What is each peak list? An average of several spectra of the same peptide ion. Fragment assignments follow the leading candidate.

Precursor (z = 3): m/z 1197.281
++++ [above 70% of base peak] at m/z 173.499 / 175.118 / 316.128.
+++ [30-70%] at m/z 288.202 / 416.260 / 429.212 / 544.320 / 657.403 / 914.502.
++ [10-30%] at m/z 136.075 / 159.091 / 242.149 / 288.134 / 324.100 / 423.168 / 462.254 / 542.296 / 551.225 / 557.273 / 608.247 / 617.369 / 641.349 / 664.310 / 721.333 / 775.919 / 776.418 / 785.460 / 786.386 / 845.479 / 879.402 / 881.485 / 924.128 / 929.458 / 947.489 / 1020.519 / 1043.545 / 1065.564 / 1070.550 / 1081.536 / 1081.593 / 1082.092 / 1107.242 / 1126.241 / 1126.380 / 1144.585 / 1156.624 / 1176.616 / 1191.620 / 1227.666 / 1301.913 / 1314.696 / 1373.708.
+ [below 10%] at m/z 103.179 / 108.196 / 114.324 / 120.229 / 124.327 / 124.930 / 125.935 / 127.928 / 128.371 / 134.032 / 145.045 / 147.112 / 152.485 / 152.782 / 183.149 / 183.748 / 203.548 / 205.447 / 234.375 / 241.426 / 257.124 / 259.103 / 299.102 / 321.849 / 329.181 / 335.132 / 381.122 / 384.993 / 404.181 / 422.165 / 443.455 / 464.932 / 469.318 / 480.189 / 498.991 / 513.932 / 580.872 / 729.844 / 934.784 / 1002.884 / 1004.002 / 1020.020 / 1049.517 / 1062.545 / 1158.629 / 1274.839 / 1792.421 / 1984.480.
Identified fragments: y1 +R = 175.12 | y2 +I = 288.20 | y3 +Q = 416.26 | y4 +Q = 544.32 | y5 +L = 657.40 | y6 +Q = 785.46 | y7 +E = 914.50 | y8 +E = 1043.55 | y9 +L = 1156.62 | y10 +A = 1227.67 | y11 +S = 1314.70 | y23^2+ = 1373.71 | int QLS = 329.18 | int YC(+57.02)V = 423.17 | int YC(+57.02)VQ = 551.23 | immonium Y = 136.08
Proposed peptide: SLAETEGRYC(+57.02)VQLSQIQAQISALEEQLQQIR (90%)
Modifications: carbamidomethylation on C10 | Molecular formula: C152H253N45O53S | Calculated monoisotopic mass: 3588.8206 Da | Explained intensity: 29% | Protein match: Keratin, type I cytoskeletal 10 (KRT10, P13645) | Residues: 392-422 | Species: Homo sapiens | Residues the ladder does not order: S1-R8, Y9-I20

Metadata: The biological source of the sample is Homo sapiens. The fragments were produced by HCD.